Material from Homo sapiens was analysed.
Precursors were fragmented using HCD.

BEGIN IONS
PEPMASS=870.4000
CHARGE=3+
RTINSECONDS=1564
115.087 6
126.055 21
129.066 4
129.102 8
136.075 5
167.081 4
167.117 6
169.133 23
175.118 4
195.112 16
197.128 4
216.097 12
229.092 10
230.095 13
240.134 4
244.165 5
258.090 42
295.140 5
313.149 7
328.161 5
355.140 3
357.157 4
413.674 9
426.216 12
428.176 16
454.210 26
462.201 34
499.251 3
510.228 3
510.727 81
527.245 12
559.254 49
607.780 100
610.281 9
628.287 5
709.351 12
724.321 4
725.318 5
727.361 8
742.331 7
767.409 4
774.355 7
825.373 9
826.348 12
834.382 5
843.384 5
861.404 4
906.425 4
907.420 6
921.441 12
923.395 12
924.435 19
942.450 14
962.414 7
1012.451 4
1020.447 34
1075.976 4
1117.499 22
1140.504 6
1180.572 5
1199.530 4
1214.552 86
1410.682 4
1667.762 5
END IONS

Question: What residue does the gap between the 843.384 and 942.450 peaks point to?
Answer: The separation is 99.066, consistent with valine (V) at residue mass 99.068.

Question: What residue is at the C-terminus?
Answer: R = arginine.

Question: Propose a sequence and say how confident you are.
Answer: TNPSQDVTVPC(+57.02)PVPPPPPC(+57.02)C(+57.02)HPR
Confidence in the match: highly likely
Could also be: none close

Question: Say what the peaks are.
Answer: 175.118: y1; 826.348: y6; 413.674: y6++; 923.395: y7; 462.201: y7++; 1020.447: y8; 510.727: y8++; 1117.499: y9; 559.254: y9++; 1214.552: y10; 607.780: y10++; 1410.682: y12; 1667.762: y14; 834.382: y14++; 216.097: b2; 313.149: b3; 742.331: b7; 843.384: b8; 942.450: b9; 1199.530: b11; 295.140: b3-H2O; 510.228: b5-H2O; 724.321: b7-H2O; 825.373: b8-H2O; 924.435: b9-H2O; 167.117: int. PP-CO; 169.133: int. VP-CO; 195.112: int. PP; 197.128: int. VP; 230.095: int. PC(+57.02)-CO; 258.090: int. PC(+57.02); 355.140: int. PC(+57.02)P; 357.157: int. VPC(+57.02); 428.176: int. PSQD; 454.210: int. VPC(+57.02)P; 527.245: int. PSQDV

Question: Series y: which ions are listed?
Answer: y1, y6, y7, y8, y9, y10, y12 and y14.

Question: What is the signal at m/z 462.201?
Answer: It is y7++ at m/z 462.201: the last 7 residues (PPCCHPR), charge 2+.

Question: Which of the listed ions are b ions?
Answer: b2, b3, b7, b8, b9 and b11.